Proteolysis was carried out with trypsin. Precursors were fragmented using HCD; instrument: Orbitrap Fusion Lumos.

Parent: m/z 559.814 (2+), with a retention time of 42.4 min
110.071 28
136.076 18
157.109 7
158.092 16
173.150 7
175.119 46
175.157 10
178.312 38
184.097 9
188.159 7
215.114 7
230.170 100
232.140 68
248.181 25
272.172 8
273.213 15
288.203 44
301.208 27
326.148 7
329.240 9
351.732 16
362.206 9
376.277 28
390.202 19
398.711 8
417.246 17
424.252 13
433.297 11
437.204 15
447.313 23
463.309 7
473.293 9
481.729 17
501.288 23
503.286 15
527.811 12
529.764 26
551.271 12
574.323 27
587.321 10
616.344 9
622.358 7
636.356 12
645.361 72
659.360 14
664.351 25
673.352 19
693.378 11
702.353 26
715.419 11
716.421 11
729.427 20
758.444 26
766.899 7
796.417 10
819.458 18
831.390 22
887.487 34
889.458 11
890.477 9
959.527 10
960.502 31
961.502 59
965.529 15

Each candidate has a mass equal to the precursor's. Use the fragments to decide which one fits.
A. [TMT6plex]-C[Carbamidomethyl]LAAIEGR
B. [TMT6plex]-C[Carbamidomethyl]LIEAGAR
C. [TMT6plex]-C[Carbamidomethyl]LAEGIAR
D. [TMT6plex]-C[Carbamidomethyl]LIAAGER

Option: A; peptide: [TMT6plex]-C[Carbamidomethyl]LAAIEGR. Totals of matched b and y ions: 10 for A, 5 for B, 6 for C and 6 for D.

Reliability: 0.99
Assigned peaks: {"y1-H2O": 157.109, "y1-NH3": 158.092, "y1": 175.119, "y2-NH3": 215.114, "cleaved tag": 230.170, "y2": 232.140, "a1": 362.206, "b1": 390.202, "b2": 503.286, "b3": 574.323, "y6": 616.344, "b4": 645.361, "y7": 729.427, "b5": 758.444, "b6": 887.487}